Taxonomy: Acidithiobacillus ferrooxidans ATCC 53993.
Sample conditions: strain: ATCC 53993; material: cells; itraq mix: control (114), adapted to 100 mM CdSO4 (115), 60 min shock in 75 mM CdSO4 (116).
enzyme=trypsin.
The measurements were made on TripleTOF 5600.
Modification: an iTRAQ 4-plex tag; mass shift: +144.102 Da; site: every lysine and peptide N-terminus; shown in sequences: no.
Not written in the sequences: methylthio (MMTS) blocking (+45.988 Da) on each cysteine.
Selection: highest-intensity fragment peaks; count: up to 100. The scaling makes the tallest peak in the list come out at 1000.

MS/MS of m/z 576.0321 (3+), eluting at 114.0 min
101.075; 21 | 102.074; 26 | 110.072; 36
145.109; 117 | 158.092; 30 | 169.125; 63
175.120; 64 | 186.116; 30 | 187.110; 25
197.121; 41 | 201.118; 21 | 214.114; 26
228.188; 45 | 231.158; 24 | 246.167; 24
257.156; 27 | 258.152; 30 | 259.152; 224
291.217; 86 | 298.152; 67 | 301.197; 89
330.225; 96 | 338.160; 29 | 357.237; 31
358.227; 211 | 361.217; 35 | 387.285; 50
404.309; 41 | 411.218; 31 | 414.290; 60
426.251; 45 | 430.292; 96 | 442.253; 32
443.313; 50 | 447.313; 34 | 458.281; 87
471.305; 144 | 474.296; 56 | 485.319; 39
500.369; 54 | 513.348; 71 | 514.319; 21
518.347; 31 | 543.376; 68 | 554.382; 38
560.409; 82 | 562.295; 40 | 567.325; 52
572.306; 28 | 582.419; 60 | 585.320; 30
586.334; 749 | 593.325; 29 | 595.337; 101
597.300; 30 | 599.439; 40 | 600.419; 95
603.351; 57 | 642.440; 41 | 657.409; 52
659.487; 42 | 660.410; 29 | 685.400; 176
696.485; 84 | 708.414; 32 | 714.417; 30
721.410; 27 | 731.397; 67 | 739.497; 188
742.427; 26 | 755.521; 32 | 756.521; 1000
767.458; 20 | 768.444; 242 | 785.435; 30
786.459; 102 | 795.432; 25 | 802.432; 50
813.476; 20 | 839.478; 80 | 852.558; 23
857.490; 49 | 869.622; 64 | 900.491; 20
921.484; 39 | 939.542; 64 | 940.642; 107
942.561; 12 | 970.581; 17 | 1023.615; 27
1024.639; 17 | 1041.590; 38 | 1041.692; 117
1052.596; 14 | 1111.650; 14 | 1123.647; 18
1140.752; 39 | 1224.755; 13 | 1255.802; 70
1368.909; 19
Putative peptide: NVLDVTAIPVLKR - almost certain
Modified residues: only the fixed ones | Molecular formula: C73[13C]6H140N20[15N]2O20 | Calculated mass: 1725.0756 Da | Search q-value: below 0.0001 | Measured neutral mass: 1725.074 Da | Residues the ladder does not order: P9-V10
Peak identities: 756.52 (y5), 586.33 (b4), 768.44 (b6-18), 259.15 (b1), 358.23 (b2), 739.50 (y5-17), 685.40 (b5), 471.31 (b3), 1041.69 (y8), 145.11 (tag ion), 940.64 (y7), 786.46 (b6), 330.23 (a2), 430.29 (y2-17), 560.41 (y3), 839.48 (b7-18), 1255.80 (y10), 543.38 (y3-17), 869.62 (y6), 175.12 (y1), 657.41 (a5), 443.31 (a3), 857.49 (b7), 642.44 (y4-17), 1140.75 (y9), 447.31 (y2), 158.09 (y1-17), 231.16 (a1), 970.58 (b8)